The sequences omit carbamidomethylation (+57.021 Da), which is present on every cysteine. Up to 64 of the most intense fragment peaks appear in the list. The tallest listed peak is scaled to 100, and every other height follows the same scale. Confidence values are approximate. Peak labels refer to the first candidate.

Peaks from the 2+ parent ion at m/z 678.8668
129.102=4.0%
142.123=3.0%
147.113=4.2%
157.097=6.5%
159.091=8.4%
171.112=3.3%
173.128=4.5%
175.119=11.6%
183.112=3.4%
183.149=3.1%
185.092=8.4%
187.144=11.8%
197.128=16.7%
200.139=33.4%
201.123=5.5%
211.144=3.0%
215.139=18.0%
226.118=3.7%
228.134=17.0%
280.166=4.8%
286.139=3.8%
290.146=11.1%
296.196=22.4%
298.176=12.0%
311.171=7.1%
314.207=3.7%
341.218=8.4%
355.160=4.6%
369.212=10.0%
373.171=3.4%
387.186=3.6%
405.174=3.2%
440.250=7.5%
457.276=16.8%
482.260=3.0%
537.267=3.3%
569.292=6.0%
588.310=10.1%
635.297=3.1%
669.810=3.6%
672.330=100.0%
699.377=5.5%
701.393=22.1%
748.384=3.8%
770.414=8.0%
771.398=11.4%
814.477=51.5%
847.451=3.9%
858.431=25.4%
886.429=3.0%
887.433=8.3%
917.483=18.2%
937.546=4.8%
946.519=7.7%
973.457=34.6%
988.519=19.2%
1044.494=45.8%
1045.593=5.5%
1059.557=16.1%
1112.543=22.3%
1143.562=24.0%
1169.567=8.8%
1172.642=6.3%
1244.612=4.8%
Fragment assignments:
ion	m/z
y1 +K	147.113
y4 +PNV	457.276
y6 +NQ	699.377
y7 +A	770.414
y8 +F	917.483
y9 +A	988.519
y10 +A	1059.557
y11 +L	1172.642
b2 +SP	185.092
b3 +L	298.176
b4 +A	369.212
b5 +A	440.250
y1-H2O	129.102
b3-H2O	280.166
a2	157.097
a4	341.218
Call: SPLAAFANQPNVK (confidence 0.99)
Mods: none
Calculated monoisotopic mass: 1355.7197 Da
Precursor mass error: -0.5 ppm
Matched intensity: 20%

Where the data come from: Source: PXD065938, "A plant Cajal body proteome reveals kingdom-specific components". The sample was obtained from Nicotiana benthamiana. Sample details: material: leaf nuclear fractions and isolated Cajal bodies; extract: fluorescence-activated sorted nuclei and particles, crosslink reversed; method: label-free, Orbitrap Exploris 480, top20 HCD; pooled peak list. The proteins had been digested by trypsin. Fragment m/z values are singly charged equivalents where a charge could be assigned, and as recorded otherwise.